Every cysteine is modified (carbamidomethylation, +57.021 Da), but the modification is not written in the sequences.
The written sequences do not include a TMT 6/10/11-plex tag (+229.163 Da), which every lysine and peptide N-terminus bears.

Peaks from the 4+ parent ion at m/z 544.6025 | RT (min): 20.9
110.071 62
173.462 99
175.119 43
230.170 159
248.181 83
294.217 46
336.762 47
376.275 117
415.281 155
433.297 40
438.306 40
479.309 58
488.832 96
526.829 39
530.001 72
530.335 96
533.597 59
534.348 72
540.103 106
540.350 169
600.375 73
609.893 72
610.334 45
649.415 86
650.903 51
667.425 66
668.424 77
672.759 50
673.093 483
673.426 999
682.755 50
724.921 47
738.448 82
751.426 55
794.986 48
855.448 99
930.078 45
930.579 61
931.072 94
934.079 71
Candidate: KIEQELTAAKK
Match probability: 0.99
Modifications: only the fixed ones | Calculated mass: 2174.3810 Da | Error: -0.0 ppm | Bonds covered: 7 of 10 | Protein's organism: Homo sapiens | Stretches of unproven order: E5-L6, A8-K10
Peak labels:
110.071 62 unknown
173.462 99 unknown
175.119 43 unknown
230.170 159 cleaved tag
248.181 83 unknown
294.217 46 b_1++
336.762 47 unknown
376.275 117 y_1
415.281 155 b_3++
433.297 40 unknown
438.306 40 y_4++
479.309 58 b_4++
488.832 96 y_5++
526.829 39 unknown
530.001 72 unknown
530.335 96 y_10+++
533.597 59 unknown
534.348 72 unknown
540.103 106 precursor-H2O++++
540.350 169 precursor-NH3++++
600.375 73 b_6++
609.893 72 y_7++
610.334 45 unknown
649.415 86 unknown
650.903 51 b_7++
667.425 66 unknown
668.424 77 unknown
672.759 50 unknown
673.093 483 unknown
673.426 999 unknown
682.755 50 unknown
724.921 47 unknown
738.448 82 y_9++
751.426 55 unknown
794.986 48 y_10++
855.448 99 unknown
930.078 45 unknown
930.579 61 unknown
931.072 94 unknown
934.079 71 unknown

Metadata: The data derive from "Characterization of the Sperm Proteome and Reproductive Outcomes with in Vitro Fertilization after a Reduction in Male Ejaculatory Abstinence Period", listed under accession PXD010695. The specimen is from Homo sapiens. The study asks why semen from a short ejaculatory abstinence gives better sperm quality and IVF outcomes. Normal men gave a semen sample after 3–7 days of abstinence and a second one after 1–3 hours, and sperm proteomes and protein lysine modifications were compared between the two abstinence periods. Experimental condition: material: sperm from semen; clinical group: normal. Protease for the digest: trypsin. Peptides were fragmented with HCD and the spectra were recorded on Orbitrap Fusion.